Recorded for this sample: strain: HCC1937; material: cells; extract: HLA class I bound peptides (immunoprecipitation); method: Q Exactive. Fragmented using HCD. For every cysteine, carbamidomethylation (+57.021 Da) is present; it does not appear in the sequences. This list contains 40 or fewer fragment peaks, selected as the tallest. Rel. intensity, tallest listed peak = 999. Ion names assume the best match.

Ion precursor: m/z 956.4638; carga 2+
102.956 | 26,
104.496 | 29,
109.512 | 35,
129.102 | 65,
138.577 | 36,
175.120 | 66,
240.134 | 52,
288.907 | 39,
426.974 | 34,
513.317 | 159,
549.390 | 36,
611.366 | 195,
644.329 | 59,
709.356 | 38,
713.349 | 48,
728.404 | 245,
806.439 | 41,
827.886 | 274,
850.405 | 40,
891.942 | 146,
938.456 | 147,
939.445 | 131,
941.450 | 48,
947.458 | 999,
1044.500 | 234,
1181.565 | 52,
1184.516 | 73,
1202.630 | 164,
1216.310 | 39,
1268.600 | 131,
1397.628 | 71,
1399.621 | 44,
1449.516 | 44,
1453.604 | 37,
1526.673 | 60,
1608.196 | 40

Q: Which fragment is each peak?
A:
| m/z | ion |
|---|---|
| 175.12 | y1 |
| 513.32 | y4 |
| 728.40 | y6 |
| 1044.50 | y9 |
| 1181.57 | y10 |
| 1268.60 | y11 |
| 1397.63 | y12 |
| 1526.67 | y13 |
| 827.89 | y14^2 |
| 891.94 | y15^2 |
| 644.33 | b5 |
| 1184.52 | b10 |
| 1399.62 | b12 |
| 240.13 | b2-H2O |
| 713.35 | b6-H2O |
| 850.41 | b7-H2O |
| 947.46 | precursor-H2O^2 |

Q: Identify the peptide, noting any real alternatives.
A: EKKEESHSNDQSPQIR - 0.99